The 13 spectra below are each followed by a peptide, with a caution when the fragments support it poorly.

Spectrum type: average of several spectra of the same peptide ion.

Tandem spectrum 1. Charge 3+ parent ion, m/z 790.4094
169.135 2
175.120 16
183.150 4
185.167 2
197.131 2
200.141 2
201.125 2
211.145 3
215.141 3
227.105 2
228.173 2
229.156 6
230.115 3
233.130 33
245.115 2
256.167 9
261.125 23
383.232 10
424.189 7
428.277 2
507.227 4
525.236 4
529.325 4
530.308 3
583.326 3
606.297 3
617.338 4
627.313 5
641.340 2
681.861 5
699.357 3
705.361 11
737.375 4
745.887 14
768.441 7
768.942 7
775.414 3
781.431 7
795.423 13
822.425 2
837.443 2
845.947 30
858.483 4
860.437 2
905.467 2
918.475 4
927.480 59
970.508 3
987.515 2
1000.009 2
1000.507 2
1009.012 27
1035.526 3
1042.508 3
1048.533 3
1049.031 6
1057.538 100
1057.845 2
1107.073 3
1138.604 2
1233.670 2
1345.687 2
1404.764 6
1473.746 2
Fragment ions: 169.135 is internal-VP-CO; 175.120 is y1; 197.131 is internal-VP; 201.125 is internal-TV; 228.173 is a2; 233.130 is internal-PY-CO; 256.167 is b2; 261.125 is internal-PY; 424.189 is internal-PYY; 428.277 is y3; 525.236 is internal-PYYT; 529.325 is y4; 617.338 is y10++; 641.340 is y5-NH3; 681.861 is y11++; 705.361 is y17+++; 737.375 is y12-NH3++; 745.887 is y12++; 795.423 is y13++; 845.947 is y14++; 858.483 is y7; 918.475 is y15-H2O++; 927.480 is y15++; 970.508 is y8-NH3; 1000.009 is y16-H2O++; 1000.507 is y16-NH3++; 1009.012 is y16++; 1048.533 is y17-H2O++; 1049.031 is y17-NH3++; 1057.538 is y17++; 1107.073 is y18++; 1233.670 is y10; 1345.687 is y11-NH3; 1473.746 is y12-NH3
Best match: [Carbamyl]-LVPYYTVQEFVESLETPRR
Estimated confidence: firm, 99%

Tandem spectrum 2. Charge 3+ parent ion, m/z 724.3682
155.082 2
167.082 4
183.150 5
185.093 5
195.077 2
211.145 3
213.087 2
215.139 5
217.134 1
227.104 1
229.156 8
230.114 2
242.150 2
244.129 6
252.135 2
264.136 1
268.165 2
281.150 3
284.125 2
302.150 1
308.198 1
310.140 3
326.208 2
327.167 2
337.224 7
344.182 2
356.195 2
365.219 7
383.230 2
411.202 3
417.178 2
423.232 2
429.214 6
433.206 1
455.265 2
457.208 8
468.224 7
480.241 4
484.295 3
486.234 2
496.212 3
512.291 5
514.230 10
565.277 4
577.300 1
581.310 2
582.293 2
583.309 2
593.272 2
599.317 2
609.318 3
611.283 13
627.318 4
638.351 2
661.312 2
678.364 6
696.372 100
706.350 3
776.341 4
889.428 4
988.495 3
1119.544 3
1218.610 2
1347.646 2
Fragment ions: 433.206 is y3; 486.234 is y8-NH3++; 661.312 is y5; 776.341 is y6; 889.428 is y7; 988.495 is y8; 1119.544 is y9; 1218.610 is y10; 1347.646 is y11
Best match: [Acetyl]-VVNVGDVVEVMVLDIDEER
Estimated confidence: good, 90%

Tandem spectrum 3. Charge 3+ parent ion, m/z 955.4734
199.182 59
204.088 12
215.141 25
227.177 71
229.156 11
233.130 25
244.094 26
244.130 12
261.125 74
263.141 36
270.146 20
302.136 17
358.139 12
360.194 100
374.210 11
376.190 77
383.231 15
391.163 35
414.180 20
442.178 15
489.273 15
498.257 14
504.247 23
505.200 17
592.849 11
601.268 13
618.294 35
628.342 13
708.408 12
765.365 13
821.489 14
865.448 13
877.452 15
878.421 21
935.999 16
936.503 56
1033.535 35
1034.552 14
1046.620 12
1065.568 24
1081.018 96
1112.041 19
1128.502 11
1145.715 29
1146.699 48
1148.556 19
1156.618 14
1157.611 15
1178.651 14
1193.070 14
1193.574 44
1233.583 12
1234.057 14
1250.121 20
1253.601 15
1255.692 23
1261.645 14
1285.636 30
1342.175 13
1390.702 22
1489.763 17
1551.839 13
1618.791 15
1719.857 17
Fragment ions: 199.182 is a2; 227.177 is b2; 498.257 is y4; 877.452 is y7; 1033.535 is y9; 1034.552 is y9 M+1; 1148.556 is y10; 1261.645 is y11; 1390.702 is y12; 1489.763 is y13; 1618.791 is y14; 1719.857 is y15
Best match: ILLSSMPG[Oxidation]C[Carbamidomethyl]AVTEVEIDGVLHEYSTK
Estimated confidence: good, 90%

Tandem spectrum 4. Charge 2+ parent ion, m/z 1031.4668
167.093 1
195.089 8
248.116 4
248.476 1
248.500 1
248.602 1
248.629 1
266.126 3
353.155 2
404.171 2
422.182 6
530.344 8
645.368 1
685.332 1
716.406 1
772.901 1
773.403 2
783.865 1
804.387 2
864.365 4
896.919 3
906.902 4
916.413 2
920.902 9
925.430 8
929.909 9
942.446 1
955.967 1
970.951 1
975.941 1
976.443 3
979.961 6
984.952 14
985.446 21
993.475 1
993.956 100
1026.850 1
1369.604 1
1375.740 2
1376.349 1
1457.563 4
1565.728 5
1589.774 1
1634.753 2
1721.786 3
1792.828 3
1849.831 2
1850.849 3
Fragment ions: 167.093 is a2; 195.089 is b2; 248.116 is b3-H2O; 266.126 is b3; 353.155 is b4; 530.344 is y4; 645.368 is y5; 716.406 is y6; 925.430 is y18-H2O++; 976.443 is y9-NH3; 993.475 is y9; 1849.831 is y18-H2O; 1850.849 is y18-NH3
Best match: HGASC[Carbamidomethyl]PVGM[Oxidation]GVSCSADRNIK
Estimated confidence: good, 90%

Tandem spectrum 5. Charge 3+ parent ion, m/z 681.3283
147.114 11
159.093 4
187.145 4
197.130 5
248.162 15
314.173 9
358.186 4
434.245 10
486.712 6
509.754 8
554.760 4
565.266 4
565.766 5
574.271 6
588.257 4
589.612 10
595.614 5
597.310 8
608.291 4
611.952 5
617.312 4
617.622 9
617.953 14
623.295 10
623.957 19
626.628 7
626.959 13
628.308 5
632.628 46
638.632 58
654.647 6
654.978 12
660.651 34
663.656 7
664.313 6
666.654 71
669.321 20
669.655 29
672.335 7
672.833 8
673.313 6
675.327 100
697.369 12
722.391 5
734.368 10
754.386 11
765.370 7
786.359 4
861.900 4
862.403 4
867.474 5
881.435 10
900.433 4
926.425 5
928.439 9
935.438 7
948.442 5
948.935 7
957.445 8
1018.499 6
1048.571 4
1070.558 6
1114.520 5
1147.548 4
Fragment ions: 147.114 is y1; 358.186 is b3; 434.245 is b8++; 486.712 is y8-H2O++; 588.257 is y11++; 664.313 is y13-H2O++; 673.313 is y13++; 675.327 is parent-H2O+++; 697.369 is b6; 722.391 is y6; 754.386 is b7; 786.359 is y15++; 867.474 is b8; 948.442 is b18++; 948.935 is b18++ M+1
Best match: NSRIPEGLAGGTEGKFNEK and a potassium ion in place of a proton (+37.956 Da), position not fixed by the fragments
Estimated confidence: good, 90%

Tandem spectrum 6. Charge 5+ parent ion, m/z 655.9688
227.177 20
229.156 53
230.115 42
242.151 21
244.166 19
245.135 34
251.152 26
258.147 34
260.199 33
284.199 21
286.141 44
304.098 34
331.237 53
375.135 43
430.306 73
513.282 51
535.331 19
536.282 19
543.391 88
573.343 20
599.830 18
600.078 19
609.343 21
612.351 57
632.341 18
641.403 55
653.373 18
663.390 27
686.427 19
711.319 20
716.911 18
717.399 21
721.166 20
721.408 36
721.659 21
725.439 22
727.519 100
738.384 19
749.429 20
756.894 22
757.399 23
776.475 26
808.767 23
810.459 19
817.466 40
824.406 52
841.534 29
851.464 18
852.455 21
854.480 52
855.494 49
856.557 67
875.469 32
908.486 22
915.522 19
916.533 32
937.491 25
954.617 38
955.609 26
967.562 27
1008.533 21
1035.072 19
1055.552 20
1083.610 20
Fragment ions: 258.147 is y2-NH3; 513.282 is b4; 535.331 is y4; 612.351 is b5; 663.390 is y5; 725.439 is b6; 776.475 is y6; 854.480 is b7; 855.494 is b7 M+1; 967.562 is b8
Best match: RLNEVIELLQPAWQKEPDLNLLQFLQK
Estimated confidence: good, 90%

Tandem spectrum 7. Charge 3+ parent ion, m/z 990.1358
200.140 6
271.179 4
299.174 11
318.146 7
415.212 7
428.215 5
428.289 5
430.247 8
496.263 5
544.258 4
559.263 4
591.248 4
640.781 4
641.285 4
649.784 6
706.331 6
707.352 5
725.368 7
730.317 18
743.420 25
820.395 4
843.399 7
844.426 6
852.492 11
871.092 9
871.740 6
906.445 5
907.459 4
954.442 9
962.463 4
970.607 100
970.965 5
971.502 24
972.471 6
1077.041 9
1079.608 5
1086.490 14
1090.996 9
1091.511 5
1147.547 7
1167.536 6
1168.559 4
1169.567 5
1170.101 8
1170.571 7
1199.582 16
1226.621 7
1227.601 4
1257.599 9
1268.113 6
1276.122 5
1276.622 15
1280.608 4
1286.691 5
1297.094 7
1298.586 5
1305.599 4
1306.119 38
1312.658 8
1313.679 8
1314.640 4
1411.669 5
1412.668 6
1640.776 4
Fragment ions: 271.179 is a3; 299.174 is b3; 415.212 is y3; 544.258 is y4; 730.317 is y6; 843.399 is y7; 954.442 is y8-NH3; 1086.490 is y9; 1168.559 is y21-NH3++; 1199.582 is y10; 1312.658 is y11; 1313.679 is y11 M+1
Best match: ANLPGYLGNC[Carbamidomethyl]HSS[Formyl]GTVILDQLGEEHMK
Estimated confidence: speculative, 35%
Also possible: ANLPGYLGNC[Carbamidomethyl]HS[Formyl]SGTVILDQLGEEHMK [speculative, 30%]; ANLPGYLGNC[Carbamidomethyl]HSSGT[Formyl]VILDQLGEEHMK [speculative, 20%]

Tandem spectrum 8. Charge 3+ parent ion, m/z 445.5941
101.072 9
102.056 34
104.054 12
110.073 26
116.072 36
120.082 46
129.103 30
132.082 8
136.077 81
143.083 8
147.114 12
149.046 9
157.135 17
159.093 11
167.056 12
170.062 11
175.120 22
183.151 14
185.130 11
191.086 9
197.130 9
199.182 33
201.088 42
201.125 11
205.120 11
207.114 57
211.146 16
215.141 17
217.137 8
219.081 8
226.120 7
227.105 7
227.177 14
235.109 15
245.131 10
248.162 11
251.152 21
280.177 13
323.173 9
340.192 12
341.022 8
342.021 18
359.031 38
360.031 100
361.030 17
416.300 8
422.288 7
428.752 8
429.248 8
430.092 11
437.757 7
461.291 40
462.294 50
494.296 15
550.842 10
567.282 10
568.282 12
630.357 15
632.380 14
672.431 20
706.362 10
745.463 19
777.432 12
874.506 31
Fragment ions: 102.056 is imm. E; 136.077 is imm. Y; 175.120 is y1; 207.114 is a2; 235.109 is b2; 416.300 is y3; 428.752 is y7-H2O++; 429.248 is y7-NH3++; 437.757 is y7++; 494.296 is y8++; 550.842 is y9++; 632.380 is y5; 745.463 is y6; 874.506 is y7
Best match: AYLIEITDKLR
Estimated confidence: firm, 99%

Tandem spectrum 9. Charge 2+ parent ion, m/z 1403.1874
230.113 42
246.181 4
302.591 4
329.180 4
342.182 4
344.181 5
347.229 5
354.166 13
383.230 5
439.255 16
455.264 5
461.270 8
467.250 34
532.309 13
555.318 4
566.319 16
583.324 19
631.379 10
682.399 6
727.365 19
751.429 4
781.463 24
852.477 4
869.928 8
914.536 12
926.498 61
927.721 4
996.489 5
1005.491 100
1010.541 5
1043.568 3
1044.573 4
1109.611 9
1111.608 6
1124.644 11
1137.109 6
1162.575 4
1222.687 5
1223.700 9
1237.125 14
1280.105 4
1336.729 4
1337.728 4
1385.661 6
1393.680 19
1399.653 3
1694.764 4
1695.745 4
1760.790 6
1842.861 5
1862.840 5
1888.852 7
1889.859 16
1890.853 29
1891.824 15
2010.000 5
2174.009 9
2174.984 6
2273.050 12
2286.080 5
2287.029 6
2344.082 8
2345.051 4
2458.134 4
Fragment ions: 246.181 is y2; 347.229 is y3; 461.270 is y4; 532.309 is y5; 631.379 is y6; 914.536 is y9; 1010.541 is b9; 1043.568 is y10; 1044.573 is y10 M+1; 1109.611 is b10; 1222.687 is b11; 1336.729 is b12; 1337.728 is b12 M+1; 1891.824 is b16; 2174.984 is b19; 2345.051 is b21
Best match: AMEAPLRQIVLNC[Carbamidomethyl]GE[Phospho]EPSVVANTVK
Estimated confidence: good, 90%

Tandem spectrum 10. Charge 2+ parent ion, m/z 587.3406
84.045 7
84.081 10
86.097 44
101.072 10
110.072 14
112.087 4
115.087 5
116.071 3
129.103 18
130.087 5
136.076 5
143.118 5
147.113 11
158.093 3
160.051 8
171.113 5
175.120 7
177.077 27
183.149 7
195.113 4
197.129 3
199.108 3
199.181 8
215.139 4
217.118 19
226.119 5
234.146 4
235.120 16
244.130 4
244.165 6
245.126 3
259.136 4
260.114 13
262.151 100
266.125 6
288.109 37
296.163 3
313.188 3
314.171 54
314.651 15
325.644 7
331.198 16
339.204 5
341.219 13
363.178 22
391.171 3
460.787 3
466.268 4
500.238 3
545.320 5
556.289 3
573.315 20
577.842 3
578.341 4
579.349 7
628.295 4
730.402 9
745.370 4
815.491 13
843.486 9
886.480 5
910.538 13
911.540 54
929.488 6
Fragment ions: 84.081 is imm. K-NH3; 86.097 is imm. L/I; 112.087 is imm. R-NH3; 129.103 is y1-H2O; 130.087 is y1-NH3; 147.113 is y1; 217.118 is y2-NH3; 234.146 is y2; 313.188 is y3-H2O; 314.171 is y3-NH3; 331.198 is y3; 578.341 is parent-H2O++; 730.402 is b7; 815.491 is a8; 843.486 is b8; 886.480 is y9-H2O
Best match: RLFAAGNLPSK
Estimated confidence: good, 90%

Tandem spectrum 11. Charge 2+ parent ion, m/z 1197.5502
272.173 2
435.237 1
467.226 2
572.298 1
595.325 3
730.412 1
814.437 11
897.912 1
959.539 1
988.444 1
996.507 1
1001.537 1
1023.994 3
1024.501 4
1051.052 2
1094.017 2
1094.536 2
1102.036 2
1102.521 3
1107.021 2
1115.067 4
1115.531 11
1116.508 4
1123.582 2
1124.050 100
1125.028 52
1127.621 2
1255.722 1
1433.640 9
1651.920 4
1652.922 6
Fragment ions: 272.173 is y2; 435.237 is y3; 572.298 is y4; 814.437 is y6; 1023.994 is y16++; 1024.501 is y16++ M+1; 1115.531 is y18-NH3++; 1124.050 is y18++
Best match: M[Oxidation]AESFTTTNRYFDNKHYPR
Estimated confidence: good, 90%

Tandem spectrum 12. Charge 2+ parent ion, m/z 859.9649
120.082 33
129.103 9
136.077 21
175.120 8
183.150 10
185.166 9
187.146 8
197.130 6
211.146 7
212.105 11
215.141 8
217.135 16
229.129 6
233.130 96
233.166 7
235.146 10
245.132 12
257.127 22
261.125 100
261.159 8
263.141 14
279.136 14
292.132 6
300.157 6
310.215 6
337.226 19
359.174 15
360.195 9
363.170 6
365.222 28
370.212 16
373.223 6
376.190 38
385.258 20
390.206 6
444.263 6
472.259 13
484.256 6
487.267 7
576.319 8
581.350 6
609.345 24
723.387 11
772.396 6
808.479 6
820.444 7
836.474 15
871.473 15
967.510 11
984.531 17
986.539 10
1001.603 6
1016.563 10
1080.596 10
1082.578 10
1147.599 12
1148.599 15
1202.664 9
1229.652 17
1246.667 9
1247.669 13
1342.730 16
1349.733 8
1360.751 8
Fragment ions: 120.082 is imm. F; 175.120 is y1; 229.129 is a3; 257.127 is b3; 370.212 is b4; 385.258 is y3; 1016.563 is y9; 1202.664 is y11; 1349.733 is y12
Best match: [Carbamyl]-GGVIFSVADQFGIPIR
Estimated confidence: good, 90%

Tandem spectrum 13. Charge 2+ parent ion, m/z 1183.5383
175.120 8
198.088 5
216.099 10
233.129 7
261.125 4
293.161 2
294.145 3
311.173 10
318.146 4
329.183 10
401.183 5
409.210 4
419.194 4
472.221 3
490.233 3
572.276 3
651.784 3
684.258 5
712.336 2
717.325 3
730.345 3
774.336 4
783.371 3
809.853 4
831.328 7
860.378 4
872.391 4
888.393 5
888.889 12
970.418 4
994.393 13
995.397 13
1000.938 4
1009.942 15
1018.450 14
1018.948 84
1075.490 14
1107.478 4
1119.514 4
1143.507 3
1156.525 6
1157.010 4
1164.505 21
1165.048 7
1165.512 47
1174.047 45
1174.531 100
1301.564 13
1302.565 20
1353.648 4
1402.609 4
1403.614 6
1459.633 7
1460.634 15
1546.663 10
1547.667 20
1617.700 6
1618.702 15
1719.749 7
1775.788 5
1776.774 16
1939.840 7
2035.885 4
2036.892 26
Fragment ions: 175.120 is y1; 198.088 is b2-H2O; 216.099 is b2; 311.173 is b3-H2O; 318.146 is internal-PYG; 329.183 is b3; 409.210 is b4-NH3; 419.194 is internal-PYGT; 490.233 is internal-PYGTA; 572.276 is b5-NH3; 730.345 is b7-NH3; 888.393 is b9-NH3; 1000.938 is b19-NH3++; 1119.514 is y21++; 1174.531 is parent-H2O++; 1353.648 is b14-NH3
Best match: QSLPYGTASGTHGLYFCAYCAR
Estimated confidence: tentative, 60%

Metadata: The sample is from Escherichia coli. Fragmentation type: HCD.